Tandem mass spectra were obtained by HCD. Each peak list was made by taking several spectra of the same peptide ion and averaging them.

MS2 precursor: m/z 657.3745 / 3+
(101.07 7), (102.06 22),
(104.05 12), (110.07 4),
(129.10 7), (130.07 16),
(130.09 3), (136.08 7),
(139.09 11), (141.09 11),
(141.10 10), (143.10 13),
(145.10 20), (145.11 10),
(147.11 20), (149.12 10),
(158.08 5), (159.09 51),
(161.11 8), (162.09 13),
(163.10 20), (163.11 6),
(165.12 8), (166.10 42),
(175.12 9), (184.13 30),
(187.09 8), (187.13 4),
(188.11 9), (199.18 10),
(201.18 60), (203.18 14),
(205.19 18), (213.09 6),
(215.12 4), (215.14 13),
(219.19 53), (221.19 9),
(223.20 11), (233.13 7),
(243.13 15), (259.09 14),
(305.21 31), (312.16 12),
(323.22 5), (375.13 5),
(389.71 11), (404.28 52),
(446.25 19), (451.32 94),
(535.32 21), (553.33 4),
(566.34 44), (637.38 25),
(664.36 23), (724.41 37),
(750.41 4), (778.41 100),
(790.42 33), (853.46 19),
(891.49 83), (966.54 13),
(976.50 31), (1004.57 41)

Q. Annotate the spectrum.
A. 451.32 y1; 566.34 y2; 637.38 y3; 724.41 y4; 853.46 y5; 966.54 y6; 404.28 b1; 535.32 b2; 664.36 b3; 778.41 b4; 891.49 b5; 1004.57 b6; 750.41 a4; 215.14 internal LE-28; 243.13 internal LE; 375.13 internal MEN; 102.06 imm(E); 104.05 imm(M); 305.21 intact tag

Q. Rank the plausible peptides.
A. [iTRAQ8plex]-VMENLLLESADK[iTRAQ8plex] 99%

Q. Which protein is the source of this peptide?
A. Zinc chaperone YjiA (yjiA, P24203), residues 243 to 254.

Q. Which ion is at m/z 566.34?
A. What appears at m/z 566.34 is y2, namely the last 2 residues (DK), charge 1+.

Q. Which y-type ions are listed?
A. y1, y2, y3, y4, y5 and y6.